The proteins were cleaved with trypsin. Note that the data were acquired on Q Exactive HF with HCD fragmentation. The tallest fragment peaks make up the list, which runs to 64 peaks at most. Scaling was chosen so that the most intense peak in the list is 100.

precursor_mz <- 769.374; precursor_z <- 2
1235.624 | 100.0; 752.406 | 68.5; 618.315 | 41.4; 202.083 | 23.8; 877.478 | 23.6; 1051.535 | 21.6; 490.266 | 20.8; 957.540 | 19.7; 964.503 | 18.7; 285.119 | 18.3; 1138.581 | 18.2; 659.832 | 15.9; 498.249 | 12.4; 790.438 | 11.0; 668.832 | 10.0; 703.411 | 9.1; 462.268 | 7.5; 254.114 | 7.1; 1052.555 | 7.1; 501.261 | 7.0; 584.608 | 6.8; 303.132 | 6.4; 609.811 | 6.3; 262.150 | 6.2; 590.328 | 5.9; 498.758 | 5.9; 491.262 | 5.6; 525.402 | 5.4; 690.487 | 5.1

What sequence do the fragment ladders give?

A neutral mass of 1536.733 Da follows from the precursor at m/z 769.374 with charge 2+.

y series read C-terminus first; origin at water plus a proton (19.018):
y2 262.150: +243.132 = a gap consistent with D + K, or R + S
y? 462.268: +200.118 = a gap consistent with L/I + S, or T + V
y? 590.328: +128.060 = Q
y? 703.411: +113.083 = L/I
y? 790.438: +87.027 = S
y? 877.478: +87.040 = S
y? 964.503: +87.025 = S
y? 1051.535: +87.032 = S
y? 1138.581: +87.046 = S
y? 1235.624: +97.043 = P
From the end of the y ladder to the whole peptide (MH+): 302.12 = a stretch of undetermined residues

Starting from a proton (1.007), the b series reads from the N-terminus:
b2 202.083: +201.076 = a gap consistent with N + S
b3 303.132: +101.049 = T

Partial sequence: [201.076 Da]TPSSSSSLQ[200.118 Da][243.132 Da]. L = Leu or Ile.

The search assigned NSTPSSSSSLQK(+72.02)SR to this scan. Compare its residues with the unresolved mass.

NS weighs 201.075, for the gap of 201.076.
K(+72.02) weighs 200.116, for the gap of 200.118.
SR weighs 243.133, for the gap of 243.132.
The whole peptide comes to 1536.738 Da, against 1536.733 measured.

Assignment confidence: strong, 90%
Annotation:
202.083: b2
262.150: y2
285.119: b3-H2O
303.132: b3
462.268: y3
590.328: y4
609.811: y11-NH3²⁺
618.315: y11²⁺
659.832: y12-H2O²⁺
668.832: y12²⁺
703.411: y5
790.438: y6
877.478: y7
964.503: y8
1051.535: y9
1138.581: y10
1235.624: y11